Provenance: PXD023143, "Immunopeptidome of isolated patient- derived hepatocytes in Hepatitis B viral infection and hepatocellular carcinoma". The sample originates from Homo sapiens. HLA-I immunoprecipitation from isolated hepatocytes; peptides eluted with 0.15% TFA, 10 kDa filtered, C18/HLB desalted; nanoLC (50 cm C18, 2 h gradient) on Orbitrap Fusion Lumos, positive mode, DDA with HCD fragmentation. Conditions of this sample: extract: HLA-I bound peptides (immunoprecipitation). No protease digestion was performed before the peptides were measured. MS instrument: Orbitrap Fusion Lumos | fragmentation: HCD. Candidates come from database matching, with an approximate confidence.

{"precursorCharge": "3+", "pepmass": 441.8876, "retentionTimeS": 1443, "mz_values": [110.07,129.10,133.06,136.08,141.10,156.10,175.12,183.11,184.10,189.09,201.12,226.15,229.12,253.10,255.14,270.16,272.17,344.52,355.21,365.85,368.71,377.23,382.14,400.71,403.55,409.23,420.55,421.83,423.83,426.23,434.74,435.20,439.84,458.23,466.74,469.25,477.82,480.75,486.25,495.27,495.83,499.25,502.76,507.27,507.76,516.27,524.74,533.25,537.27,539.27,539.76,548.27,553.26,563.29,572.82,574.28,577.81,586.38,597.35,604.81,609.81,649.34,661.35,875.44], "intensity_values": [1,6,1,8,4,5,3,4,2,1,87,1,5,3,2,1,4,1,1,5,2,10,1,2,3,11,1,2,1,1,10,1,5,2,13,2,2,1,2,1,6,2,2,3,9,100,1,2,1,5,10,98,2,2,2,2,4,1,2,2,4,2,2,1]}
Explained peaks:
imm. Y: 136.08
y1+: 175.12
a2+: 201.12
b2+: 229.12
y2-NH3+: 255.14
y2+: 272.17
y3-CH4SO+: 355.21
y8+++: 365.85
y6-CH4SO++: 377.23
y6-NH3++: 400.71
y9+++: 403.55
y6++: 409.23
p-CH4SO+++: 420.55
y7-CH4SO++: 434.74
internal YDR: 435.20
y7-NH3++: 458.23
y7++: 466.74
y4-CH4SO+: 469.25
y8-CH4SO++: 516.27
y4+: 533.25
y8-H2O++: 539.27
y8-NH3++: 539.76
y8++: 548.27
internal YDRK: 563.29
y9-CH4SO++: 572.82
y5-CH4SO+: 597.35
y9++: 604.81
y5+: 661.35
Top candidate: DIYDRKNM[Oxidation]PR
Certainty: high
Modified residues: oxidation on M8; Chemical formula: C55H90N18O18S; Matched intensity: 81%; Bond coverage: 8 of 9; Protein match: Ras GTPase-activating-like protein IQGAP1 (IQGAP1, P46940); Location: 138-147; Protein's organism: Homo sapiens; Measured neutral mass: 1322.641 Da